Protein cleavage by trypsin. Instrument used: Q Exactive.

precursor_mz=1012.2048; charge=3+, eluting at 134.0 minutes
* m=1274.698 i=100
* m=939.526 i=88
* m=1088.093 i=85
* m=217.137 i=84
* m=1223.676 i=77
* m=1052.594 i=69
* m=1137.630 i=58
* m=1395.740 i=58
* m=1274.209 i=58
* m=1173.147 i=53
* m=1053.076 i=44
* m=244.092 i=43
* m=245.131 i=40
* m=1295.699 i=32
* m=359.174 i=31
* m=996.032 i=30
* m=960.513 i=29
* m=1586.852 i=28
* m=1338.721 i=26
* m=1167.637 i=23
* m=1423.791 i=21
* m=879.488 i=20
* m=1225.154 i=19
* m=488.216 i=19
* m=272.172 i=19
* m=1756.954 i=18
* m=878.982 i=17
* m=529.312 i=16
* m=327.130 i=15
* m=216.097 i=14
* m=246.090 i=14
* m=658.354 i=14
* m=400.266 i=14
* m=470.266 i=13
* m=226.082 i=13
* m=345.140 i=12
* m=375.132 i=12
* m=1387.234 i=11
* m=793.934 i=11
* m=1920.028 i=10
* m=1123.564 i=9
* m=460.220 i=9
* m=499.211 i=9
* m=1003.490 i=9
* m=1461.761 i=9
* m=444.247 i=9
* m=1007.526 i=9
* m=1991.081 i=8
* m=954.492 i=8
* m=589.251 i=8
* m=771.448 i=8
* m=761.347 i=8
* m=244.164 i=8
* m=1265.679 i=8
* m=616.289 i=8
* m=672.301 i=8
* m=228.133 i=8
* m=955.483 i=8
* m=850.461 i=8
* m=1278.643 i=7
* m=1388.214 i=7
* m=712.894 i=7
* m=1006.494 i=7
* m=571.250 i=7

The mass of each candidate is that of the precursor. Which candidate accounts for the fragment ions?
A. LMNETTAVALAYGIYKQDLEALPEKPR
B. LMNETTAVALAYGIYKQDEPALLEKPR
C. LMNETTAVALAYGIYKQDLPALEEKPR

C, namely LMNETTAVALAYGIYKQDLPALEEKPR.

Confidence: firm, 99%
Peak identities: 272.172 y2; 400.266 y3; 529.312 y4; 658.354 y5; 771.448 y6; 939.526 y8; 470.266 y8^2; 1052.594 y9; 1167.637 y10; 1295.699 y11; 1423.791 y12; 1586.852 y13; 793.934 y13^2; 850.461 y14^2; 1756.954 y15; 878.982 y15^2; 1920.028 y16; 960.513 y16^2; 1991.081 y17; 996.032 y17^2; 1088.093 y19^2; 1137.630 y20^2; 1173.147 y21^2; 1223.676 y22^2; 1274.209 y23^2; 1338.721 y24^2; 1395.740 y25^2; 245.131 b2; 359.174 b3; 488.216 b4; 761.347 b7; 1278.643 b12; 1265.679 y23-NH3^2; 1387.234 y25-NH3^2; 571.250 b5-H2O; 672.301 b6-H2O; 1123.564 b21-H2O^2; 217.137 a2; 460.220 a4; 216.097 int NE-CO; 226.082 int NE-H2O; 244.092 int NE; 246.090 int MN; 327.130 int NET-H2O; 345.140 int NET; 375.132 int MNE; 879.488 y15^2 iso1